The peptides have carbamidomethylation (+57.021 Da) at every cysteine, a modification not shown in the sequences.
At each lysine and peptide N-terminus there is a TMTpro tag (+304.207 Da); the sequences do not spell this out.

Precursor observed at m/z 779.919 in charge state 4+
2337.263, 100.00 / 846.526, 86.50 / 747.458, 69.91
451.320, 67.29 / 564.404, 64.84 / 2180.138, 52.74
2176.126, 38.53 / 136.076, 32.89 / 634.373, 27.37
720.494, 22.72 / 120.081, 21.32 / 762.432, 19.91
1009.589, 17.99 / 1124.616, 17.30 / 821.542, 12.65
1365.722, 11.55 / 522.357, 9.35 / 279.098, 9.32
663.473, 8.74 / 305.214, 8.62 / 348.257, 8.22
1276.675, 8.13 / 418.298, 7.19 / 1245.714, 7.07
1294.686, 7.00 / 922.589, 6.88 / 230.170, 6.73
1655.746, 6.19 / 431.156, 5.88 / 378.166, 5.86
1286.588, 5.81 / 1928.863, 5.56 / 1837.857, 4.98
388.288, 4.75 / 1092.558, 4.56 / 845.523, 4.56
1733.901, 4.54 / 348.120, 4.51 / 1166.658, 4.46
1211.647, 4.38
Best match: LSEIVYDSTAVTFGYDETTGVLK
Reliability: secure
Other candidates: none
Formula: C129[13C]14H224N26[15N]4O46
Cleavages seen: 14 of 22
Residues the ladder does not order: S2-E3, T9-Y15, D16-E17
Ions assigned:
b5: 846.526
b4: 747.458
y1: 451.320
y2: 564.404
imm Y: 136.076
b3: 634.373
y4: 720.494
imm F: 120.081
b6: 1009.589
b7: 1124.616
y5: 821.542
b10-H2O: 1365.722
internal YD: 279.098
y3: 663.473
whole tag: 305.214
b1: 418.298
b9-H2O: 1294.686
y6: 922.589
internal VYD: 378.166
y8: 1166.658
b8: 1211.647

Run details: The sample material stems from Rattus norvegicus. Recorded for this sample: material: hippocampus; time: aged (70 weeks old at start); tmt mix: ethanol gavage and water gavage rats; fraction: 2. For digestion, trypsin was used. Spectra from Q Exactive HF.